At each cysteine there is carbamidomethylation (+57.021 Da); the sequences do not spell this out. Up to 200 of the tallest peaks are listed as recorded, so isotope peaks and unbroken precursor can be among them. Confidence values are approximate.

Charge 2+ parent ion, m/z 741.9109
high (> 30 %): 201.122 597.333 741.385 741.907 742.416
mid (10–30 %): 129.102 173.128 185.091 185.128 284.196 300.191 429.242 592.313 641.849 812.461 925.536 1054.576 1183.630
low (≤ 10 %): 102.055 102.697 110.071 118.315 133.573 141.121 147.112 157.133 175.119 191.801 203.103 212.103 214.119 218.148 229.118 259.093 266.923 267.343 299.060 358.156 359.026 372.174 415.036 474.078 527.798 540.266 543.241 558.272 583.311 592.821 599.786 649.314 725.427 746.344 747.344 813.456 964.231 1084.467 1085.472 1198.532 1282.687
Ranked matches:
1. SLVEELSKPAPNAK (prob. 0.99)
PTMs: none; Molecular formula: C65H111N17O22; Error: -1.2 ppm; Backbone bonds with an ion: 9 of 13; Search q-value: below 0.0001; Observed mass: 1481.807 Da
Fragment ions: y1 147.112 | y2 218.148 | y4 429.242 | y6 597.333 | y7 725.427 | y8 812.461 | y9 925.536 | y11 1183.630 | y11++ 592.313 | y12 1282.687 | y12++ 641.849 | b2 201.122 | b3 300.191 | b5 558.272 | b10 1054.576 | b10++ 527.798 | y1-H2O 129.102 | y11-H2O++ 583.311 | b5-H2O 540.266 | a2 173.128 | precursor++ 741.907 | internal PN 212.103 | internal VE 229.118 | internal EE 259.093 | internal VEE 358.156 | internal EEL 372.174 | E immonium 102.055

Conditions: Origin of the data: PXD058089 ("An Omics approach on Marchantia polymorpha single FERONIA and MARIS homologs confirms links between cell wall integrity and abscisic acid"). Organism(s): Marchantia polymorpha. Sample details: run type: fraction series; material: thallus with rhizoids; pooled conditions: Tak-1, Tak-2, Mpfer-1, Mpmri-1; extract: strong cation exchange fractionation; fraction: SCX fraction 8. For digestion, trypsin was used. Recorded with HCD fragmentation (instrument: Q Exactive Plus).